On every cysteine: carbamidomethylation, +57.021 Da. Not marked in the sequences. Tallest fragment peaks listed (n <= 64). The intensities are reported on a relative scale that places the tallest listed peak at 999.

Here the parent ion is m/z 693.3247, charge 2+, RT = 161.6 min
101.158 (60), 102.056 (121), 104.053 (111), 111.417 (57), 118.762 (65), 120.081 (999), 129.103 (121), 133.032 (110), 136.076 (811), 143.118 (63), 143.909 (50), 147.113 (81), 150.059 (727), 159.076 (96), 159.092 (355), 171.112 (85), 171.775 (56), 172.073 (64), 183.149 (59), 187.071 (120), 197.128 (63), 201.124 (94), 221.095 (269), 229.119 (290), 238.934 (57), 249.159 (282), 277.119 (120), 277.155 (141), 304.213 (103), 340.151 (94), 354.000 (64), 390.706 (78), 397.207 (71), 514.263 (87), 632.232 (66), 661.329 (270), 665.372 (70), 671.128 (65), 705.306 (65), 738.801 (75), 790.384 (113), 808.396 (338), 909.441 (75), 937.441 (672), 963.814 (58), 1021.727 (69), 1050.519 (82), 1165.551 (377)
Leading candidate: ERDLFFELDAM - firm
Modified residues: none | Elemental formula: C62H92N14O20S | Calculated monoisotopic mass: 1384.6333 Da | Error: +1.1 ppm | Matched intensity: 59% | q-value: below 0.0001 | Observed mass: 1384.635 Da | Termini: one end was not made by the enzyme | Residues whose order the peaks leave open: E1-L4
Peak identities: 120.081: imm. F | 150.059: y1 | 937.441: b7 | 1165.551: b9 | 808.396: b6 | 229.119: DL internal | 661.329: b5 | 221.095: y2 | 102.056: a1 | 187.071: DA internal | 277.119: FE internal | 790.384: b6-H2O | 104.053: imm. M | 159.076: DA-CO internal | 201.124: DL-CO internal | 514.263: b4 | 1050.519: b8 | 909.441: a7

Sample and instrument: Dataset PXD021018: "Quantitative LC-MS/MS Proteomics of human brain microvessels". Species: Homo sapiens. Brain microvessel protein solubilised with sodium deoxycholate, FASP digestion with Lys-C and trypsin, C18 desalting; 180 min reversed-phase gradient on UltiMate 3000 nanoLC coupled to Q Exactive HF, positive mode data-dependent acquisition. The sample: material: brain microvessels; extract: tryptic peptides (FASP). Proteolysis was carried out with trypsin. Measured on Q Exactive HF (HCD).